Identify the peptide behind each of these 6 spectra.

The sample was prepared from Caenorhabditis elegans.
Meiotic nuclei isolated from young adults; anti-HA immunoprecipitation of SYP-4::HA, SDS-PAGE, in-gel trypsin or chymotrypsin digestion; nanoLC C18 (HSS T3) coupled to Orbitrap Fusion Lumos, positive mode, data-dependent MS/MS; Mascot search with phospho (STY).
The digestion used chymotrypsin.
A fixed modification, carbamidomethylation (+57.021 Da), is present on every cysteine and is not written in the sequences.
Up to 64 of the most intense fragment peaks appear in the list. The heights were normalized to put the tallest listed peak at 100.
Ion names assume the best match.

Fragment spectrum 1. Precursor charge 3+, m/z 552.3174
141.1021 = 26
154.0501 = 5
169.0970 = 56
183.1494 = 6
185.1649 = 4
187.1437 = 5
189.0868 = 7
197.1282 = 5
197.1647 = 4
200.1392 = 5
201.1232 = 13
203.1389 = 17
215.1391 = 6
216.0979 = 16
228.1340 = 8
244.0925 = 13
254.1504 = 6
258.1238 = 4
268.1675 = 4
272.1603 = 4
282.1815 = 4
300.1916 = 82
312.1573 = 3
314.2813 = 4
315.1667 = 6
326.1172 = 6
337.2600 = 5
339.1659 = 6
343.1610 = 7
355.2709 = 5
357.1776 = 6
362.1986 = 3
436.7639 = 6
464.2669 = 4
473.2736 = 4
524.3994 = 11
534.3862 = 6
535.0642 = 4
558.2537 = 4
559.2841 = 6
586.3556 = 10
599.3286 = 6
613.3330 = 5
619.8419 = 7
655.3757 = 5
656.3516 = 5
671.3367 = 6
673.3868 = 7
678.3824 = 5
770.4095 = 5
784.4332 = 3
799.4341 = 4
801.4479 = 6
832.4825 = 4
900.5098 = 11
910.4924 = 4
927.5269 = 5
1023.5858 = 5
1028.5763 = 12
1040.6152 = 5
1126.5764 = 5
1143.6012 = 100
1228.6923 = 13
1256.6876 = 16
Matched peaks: 203.1389 is y_2 +AL, 300.1916 is y_3 +P, 473.2736 is b_4, 586.3556 is b_5 +I, 673.3868 is b_6 +S, 801.4479 is b_7 +Q, 900.5098 is b_8 +V, 1028.5763 is b_9 +Q, 1143.6012 is b_10 +D, 1256.6876 is b_11 +I, 678.3824 is b_12++ +V, 282.1815 is y_3-H2O, 228.1340 is b_4-H2O++, 655.3757 is b_6-H2O, 1126.5764 is b_10-NH3, 619.8419 is b_11-H2O++, 189.0868 is a_2, 1228.6923 is a_11, 141.1021 is internal-PA-CO, 169.0970 is internal-PA, 197.1282 is internal-VP, 201.1232 is internal-IS, 216.0979 is internal-SQ, 244.0925 is internal-QD, 268.1675 is internal-VPA, 315.1667 is internal-SQV, 343.1610 is internal-VQD, 357.1776 is internal-QDI
Sequence: SEKKISQVQDIVPAL
Estimated confidence: 99%
Alternative assignments: none in contention
Error: +0.1 ppm
Share of listed intensity explained: 72%
Stretches of unproven order: S1-K4, A14-L15

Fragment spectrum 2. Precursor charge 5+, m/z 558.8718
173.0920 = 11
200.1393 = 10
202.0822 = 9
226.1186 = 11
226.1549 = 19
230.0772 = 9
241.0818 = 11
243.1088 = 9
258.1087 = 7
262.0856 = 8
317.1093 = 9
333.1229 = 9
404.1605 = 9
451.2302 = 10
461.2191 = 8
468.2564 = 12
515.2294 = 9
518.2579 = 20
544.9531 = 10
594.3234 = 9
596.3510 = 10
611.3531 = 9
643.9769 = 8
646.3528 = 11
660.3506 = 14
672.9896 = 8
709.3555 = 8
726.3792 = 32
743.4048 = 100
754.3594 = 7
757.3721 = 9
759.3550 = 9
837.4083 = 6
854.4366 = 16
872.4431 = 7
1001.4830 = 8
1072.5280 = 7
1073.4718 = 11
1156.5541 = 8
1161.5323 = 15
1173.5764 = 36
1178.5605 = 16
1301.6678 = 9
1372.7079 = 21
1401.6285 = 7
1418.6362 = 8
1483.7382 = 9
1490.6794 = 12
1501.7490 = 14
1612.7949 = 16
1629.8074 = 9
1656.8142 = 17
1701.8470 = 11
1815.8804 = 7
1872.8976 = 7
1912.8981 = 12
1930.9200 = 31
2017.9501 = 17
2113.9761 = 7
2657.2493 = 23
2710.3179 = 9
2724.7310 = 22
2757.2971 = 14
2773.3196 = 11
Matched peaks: 518.2579 is y_4, 646.3528 is y_5 +K, 743.4048 is y_6 +P, 872.4431 is y_7 +E, 1001.4830 is y_8 +E, 1072.5280 is y_9 +A, 1173.5764 is y_10 +T, 1301.6678 is y_11 +K, 1372.7079 is y_12 +A, 1501.7490 is y_13 +E, 1629.8074 is y_14 +Q, 1815.8804 is y_16 +DA, 1872.8976 is y_17 +G, 643.9769 is y_18+++ +G, 672.9896 is y_19+++ +S, 461.2191 is b_4, 660.3506 is b_6 +AK, 1161.5323 is b_12, 1418.6362 is b_14 +QE, 243.1088 is y_2-H2O, 726.3792 is y_6-NH3, 854.4366 is y_7-H2O, 1156.5541 is y_10-NH3, 1483.7382 is y_13-H2O, 1612.7949 is y_14-NH3, 1912.8981 is y_18-NH3, 2113.9761 is y_20-NH3, 226.1186 is b_2-NH3, 468.2564 is b_5-CH4SO, 515.2294 is b_5-NH3, 596.3510 is b_6-CH4SO, 757.3721 is b_7-NH3, 1073.4718 is b_11-NH3, 173.0920 is internal-TA, 200.1393 is internal-AK, 202.0822 is internal-NS, 226.1549 is internal-PK, 230.0772 is internal-GGD, 258.1087 is internal-QE, 262.0856 is internal-NM(ox), 317.1093 is internal-SGGD, 333.1229 is internal-NM(ox)A, 404.1605 is internal-NM(ox)AA, 611.3531 is internal-PKKEQ
Sequence: KNM(ox)AAKNSGGDAQEAKTAEEPKKEQN
Estimated confidence: 99%
Alternative assignments: none in contention
Error: -0.9 ppm
Share of listed intensity explained: 70%
Stretches of unproven order: K1-A4, A5-K6, D11-A12, K23-N26

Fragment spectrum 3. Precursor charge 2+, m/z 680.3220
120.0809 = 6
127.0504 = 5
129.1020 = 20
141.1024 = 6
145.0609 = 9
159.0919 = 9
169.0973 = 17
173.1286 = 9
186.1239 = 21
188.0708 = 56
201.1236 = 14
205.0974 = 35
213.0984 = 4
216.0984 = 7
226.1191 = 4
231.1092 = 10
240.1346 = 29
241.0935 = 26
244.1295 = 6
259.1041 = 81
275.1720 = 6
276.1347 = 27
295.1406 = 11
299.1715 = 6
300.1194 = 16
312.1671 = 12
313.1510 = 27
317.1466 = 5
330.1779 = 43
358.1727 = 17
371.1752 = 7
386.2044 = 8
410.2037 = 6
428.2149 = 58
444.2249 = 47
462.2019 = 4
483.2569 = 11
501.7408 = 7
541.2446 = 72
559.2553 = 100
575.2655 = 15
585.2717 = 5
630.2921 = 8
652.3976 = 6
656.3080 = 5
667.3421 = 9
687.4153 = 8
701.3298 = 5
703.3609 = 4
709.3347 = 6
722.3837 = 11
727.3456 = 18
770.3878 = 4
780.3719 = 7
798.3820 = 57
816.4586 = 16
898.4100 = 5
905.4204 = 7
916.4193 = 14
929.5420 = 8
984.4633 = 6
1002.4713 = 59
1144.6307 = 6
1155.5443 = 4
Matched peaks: 205.0974 is y_1 +W, 276.1347 is y_2 +A, 444.2249 is y_4 +PA, 575.2655 is y_5 +M, 703.3609 is y_6 +K, 905.4204 is y_8 +SD, 1002.4713 is y_9 +P, 501.7408 is y_9++, 145.0609 is b_2 +GS, 259.1041 is b_3 +N, 358.1727 is b_4 +V, 916.4193 is b_9, 1155.5443 is b_12 +PAA, 984.4633 is y_9-H2O, 127.0504 is b_2-H2O, 241.0935 is b_3-H2O, 898.4100 is b_9-H2O, 231.1092 is a_3, 330.1779 is a_4, 240.1346 is internal-PAA, 300.1194 is internal-PSD, 371.1752 is internal-MPAA, 428.2149 is internal-PSDK, 462.2019 is internal-SDKM, 559.2553 is internal-PSDKM, 656.3080 is internal-PSDKMP, 159.0919 is imm W
Sequence: GSNVPSDKMPAAW
Estimated confidence: 99%
Alternative assignments: none in contention
Error: +0.4 ppm
Share of listed intensity explained: 56%
Stretches of unproven order: G1-S2, S6-D7, P10-A11

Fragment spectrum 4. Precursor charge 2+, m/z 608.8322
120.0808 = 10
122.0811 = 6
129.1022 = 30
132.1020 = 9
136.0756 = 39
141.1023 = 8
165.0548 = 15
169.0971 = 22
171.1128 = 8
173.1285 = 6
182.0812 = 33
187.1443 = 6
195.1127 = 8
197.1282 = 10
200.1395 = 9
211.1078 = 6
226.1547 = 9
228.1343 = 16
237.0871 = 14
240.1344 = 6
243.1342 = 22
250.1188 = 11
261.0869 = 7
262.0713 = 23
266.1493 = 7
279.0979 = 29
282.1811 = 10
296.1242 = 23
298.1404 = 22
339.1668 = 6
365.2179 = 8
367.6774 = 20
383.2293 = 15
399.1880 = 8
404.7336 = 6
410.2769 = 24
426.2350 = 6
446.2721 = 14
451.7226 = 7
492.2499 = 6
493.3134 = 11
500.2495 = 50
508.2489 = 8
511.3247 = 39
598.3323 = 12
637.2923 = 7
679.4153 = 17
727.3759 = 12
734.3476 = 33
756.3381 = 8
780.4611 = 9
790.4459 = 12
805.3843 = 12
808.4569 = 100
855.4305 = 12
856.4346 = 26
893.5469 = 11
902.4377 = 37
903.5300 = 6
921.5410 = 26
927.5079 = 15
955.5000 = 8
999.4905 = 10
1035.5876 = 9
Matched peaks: 182.0812 is y_1 +Y, 296.1242 is y_2 +N, 226.1547 is b_2 +KP, 410.2769 is b_4 +AI, 511.3247 is b_5 +T, 679.4153 is b_7 +PA, 808.4569 is b_8 +E, 404.7336 is b_8++, 921.5410 is b_9 +I, 1035.5876 is b_10 +N, 279.0979 is y_2-NH3, 493.3134 is b_5-H2O, 790.4459 is b_8-H2O, 903.5300 is b_9-H2O, 780.4611 is a_8, 893.5469 is a_9, 282.1811 is internal-PAI, 298.1404 is internal-PAE, 383.2293 is internal-PAIT, 399.1880 is internal-TPAE, 136.0756 is imm Y
Sequence: KPAITPAEINY
Estimated confidence: 99%
Alternative assignments: none in contention
Error: -0.1 ppm
Share of listed intensity explained: 44%
Stretches of unproven order: K1-P2, A3-I4, P6-A7

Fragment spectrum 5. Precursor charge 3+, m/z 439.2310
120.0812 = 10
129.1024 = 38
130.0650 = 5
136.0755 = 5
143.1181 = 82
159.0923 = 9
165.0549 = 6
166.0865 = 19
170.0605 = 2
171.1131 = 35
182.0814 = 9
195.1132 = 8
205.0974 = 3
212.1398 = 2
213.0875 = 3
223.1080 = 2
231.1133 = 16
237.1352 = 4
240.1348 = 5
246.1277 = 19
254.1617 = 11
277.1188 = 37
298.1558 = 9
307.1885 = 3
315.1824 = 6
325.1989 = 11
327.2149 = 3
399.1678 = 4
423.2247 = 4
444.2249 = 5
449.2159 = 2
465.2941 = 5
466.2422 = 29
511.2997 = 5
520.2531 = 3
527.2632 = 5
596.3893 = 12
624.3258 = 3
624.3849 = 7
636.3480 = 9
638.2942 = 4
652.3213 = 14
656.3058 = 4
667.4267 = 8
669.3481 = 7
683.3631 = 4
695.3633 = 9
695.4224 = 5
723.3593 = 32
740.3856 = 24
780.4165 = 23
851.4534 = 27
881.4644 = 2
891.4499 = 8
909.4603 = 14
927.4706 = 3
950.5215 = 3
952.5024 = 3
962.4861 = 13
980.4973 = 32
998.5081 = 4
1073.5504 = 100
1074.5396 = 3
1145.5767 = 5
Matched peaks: 166.0865 is y_1 +F, 423.2247 is y_3 +KE, 1074.5396 is y_8, 1145.5767 is y_9 +A, 171.1131 is b_2 +AV, 277.1188 is y_2-H2O, 143.1181 is a_2, 325.1989 is internal-APR, 399.1678 is internal-PDW, 444.2249 is internal-WKE, 466.2422 is internal-PRPD, 527.2632 is internal-PDWK, 652.3213 is internal-PRPDW, 656.3058 is internal-PDWKE, 780.4165 is internal-PRPDWK, 120.0812 is imm F, 159.0923 is imm W
Sequence: AVAPRPDWKEF
Estimated confidence: 90%
Alternative assignments: none in contention
Error: -0.7 ppm
Share of listed intensity explained: 37%
Stretches of unproven order: A1-V2, P4-W8, K9-E10

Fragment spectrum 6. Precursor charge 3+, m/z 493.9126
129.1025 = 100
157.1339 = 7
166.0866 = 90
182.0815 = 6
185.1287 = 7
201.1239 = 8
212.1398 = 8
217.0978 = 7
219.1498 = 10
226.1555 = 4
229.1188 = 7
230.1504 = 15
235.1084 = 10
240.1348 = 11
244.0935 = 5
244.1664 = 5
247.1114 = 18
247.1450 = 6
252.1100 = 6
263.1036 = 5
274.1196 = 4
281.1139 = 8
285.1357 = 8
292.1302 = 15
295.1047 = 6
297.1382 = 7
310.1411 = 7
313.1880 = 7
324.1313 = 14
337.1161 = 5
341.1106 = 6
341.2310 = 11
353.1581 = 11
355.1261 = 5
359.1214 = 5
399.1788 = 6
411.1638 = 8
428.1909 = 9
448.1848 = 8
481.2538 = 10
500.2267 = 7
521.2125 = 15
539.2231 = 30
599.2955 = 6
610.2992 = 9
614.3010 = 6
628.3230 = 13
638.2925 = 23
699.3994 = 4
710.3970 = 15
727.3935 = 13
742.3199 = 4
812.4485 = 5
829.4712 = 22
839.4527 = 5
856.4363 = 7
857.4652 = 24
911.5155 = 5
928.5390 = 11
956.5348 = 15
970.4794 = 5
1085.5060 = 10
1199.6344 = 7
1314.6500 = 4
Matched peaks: 166.0866 is y_1 +F, 281.1139 is y_2 +D, 230.1504 is b_2 +TK, 710.3970 is b_6, 857.4652 is b_7 +F, 956.5348 is b_8 +V, 1314.6500 is b_12, 263.1036 is y_2-H2O, 212.1398 is b_2-H2O, 839.4527 is b_7-H2O, 829.4712 is a_7, 928.5390 is a_8, 244.0935 is internal-EGG, 353.1581 is internal-TNH, 359.1214 is internal-EGGD, 399.1788 is internal-NHF, 481.2538 is internal-KTNH, 500.2267 is internal-TNHF
Sequence: TKKTNHFVEGGDF
Estimated confidence: 98%
Alternative assignments: none in contention
Error: +0.4 ppm
Share of listed intensity explained: 35%
Stretches of unproven order: T1-K2, K3-H6, E9-G11